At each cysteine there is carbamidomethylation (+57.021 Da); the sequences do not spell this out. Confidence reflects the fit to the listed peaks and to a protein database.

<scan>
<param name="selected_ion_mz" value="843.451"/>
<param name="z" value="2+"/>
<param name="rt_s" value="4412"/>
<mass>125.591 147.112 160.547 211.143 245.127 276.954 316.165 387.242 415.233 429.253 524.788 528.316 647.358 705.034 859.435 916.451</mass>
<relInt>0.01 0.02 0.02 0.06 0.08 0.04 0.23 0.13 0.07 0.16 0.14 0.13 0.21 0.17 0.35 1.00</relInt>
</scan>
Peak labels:
mz,ion
147.112,y1 +K
647.358,y6
859.435,y8 +PD
916.451,y9 +G
211.143,b2 +LP
429.253,b4 +FA
528.316,b5 +V
245.127,internal-PF
316.165,internal-PFA
415.233,internal-PFAV
Top candidate: LPFAVIEGPDGGCLIK - 0.90
Mods: only the fixed ones | Calculated mass: 1684.8858 Da | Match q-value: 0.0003 | Protein's organism: Chlamydomonas reinhardtii | Measured neutral mass: 1684.887 Da | Residues the ladder does not order: L1-P2, F3-A4, I6-E7, P9-D10, G11-I15

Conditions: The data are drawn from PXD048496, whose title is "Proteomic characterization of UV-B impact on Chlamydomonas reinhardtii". Taxon: Chlamydomonas reinhardtii. The sample: material: cells, membrane-enriched pellet; treatment: control (UV-B blocked); time: 16 h; medium: High Salt Medium. Peptides were generated by digestion with trypsin. Run on Q Exactive HF.